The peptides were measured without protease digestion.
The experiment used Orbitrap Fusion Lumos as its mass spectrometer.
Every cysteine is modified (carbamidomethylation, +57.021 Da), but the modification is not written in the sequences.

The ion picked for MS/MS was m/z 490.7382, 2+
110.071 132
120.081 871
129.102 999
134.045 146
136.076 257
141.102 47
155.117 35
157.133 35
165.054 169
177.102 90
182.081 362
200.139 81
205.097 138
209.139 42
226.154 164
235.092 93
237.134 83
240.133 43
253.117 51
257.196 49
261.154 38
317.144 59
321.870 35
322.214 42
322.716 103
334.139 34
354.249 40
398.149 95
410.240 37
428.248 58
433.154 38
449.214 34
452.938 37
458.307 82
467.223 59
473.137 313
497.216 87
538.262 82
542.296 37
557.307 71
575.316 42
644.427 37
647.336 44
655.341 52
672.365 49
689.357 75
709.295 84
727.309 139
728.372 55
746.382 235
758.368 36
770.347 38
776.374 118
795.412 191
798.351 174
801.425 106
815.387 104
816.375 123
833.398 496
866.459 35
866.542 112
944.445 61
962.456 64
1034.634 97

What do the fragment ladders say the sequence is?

Precursor (2+) at m/z 490.7382: neutral mass 979.462 Da.

Stepping through the y ions from the C-terminus, beginning from water plus a proton (19.018):
y1 134.045: +115.027 = D
y2 235.092: +101.047 = T
y(n) 647.336: +412.244 = a stretch that the mass alone does not identify
y(n) 776.374: +129.038 = E
y(n) 833.398: +57.024 = G
The whole peptide (MH+) lies 147.07 above the last y ion, matching F

Starting from a proton (1.007), the b series reads from the N-terminus:
b2 205.097: +204.090 = a gap consistent with F + G
b3 334.139: +129.042 = E
b5 575.316: +241.177 = a gap consistent with K + L/I
b6 689.357: +114.041 = N
b7 746.382: +57.025 = G
Spacing between the final b ion and MH+ minus water: 216.08 = a gap consistent with D + T, or E + S

Together the steps give FGE(241.177 Da)NGTD, with each open stretch written as its mass.

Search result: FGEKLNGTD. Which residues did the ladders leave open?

241.177: KL, 241.179 by calculation
The peptide's calculated mass is 979.461 Da.

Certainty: very strong, 99%
Peak labels: F immonium at 120.081, y8 at 833.398, b7 at 746.382, y1 at 134.045, b2 at 205.097, y8-NH3 at 816.375, y7 at 776.374, y8-H2O at 815.387, y2 at 235.092, a2 at 177.102, b6 at 689.357, b5-H2O at 557.307, int. GEKL at 428.248, b7-H2O at 728.372, y6 at 647.336, b5 at 575.316, y7-H2O at 758.368, b3 at 334.139